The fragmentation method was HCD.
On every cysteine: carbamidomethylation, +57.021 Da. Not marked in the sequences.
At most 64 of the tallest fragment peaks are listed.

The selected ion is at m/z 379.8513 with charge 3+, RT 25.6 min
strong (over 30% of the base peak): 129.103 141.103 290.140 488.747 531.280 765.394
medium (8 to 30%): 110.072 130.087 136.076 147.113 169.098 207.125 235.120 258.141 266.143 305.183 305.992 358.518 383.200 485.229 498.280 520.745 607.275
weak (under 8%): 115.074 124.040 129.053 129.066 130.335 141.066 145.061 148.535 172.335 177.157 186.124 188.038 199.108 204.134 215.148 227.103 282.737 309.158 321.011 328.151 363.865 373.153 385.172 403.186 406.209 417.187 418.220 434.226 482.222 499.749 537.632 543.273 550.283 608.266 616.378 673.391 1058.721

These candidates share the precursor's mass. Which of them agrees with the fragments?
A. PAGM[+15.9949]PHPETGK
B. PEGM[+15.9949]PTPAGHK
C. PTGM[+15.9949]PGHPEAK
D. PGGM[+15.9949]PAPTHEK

A, sequence PAGM[+15.9949]PHPETGK.

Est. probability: 0.99
Assigned peaks: 147.113 y1 +K | 204.134 y2 +G | 305.183 y3 +T | 434.226 y4 +E | 531.280 y5 +P | 266.143 y5²⁺ | 765.394 y7 +PH | 383.200 y7²⁺ | 485.229 y9²⁺ +GM[+15.9949] | 520.745 y10²⁺ +A | 169.098 b2 +PA | 373.153 b4 +GM[+15.9949] | 607.275 b6 +PH | 417.187 b8²⁺ +PE | 129.103 y1-H2O | 130.087 y1-NH3 | 186.124 y2-H2O | 488.747 y10-CH4SO²⁺ | 309.158 b4-CH4SO | 406.209 b5-CH4SO | 543.273 b6-CH4SO | 141.103 a2 | 358.518 precursor-CH4SO³⁺ | 129.066 internal AG | 199.108 internal PE-CO | 207.125 internal PH-CO | 227.103 internal PE | 235.120 internal PH | 328.151 internal PET | 385.172 internal PETG | 110.072 imm(H)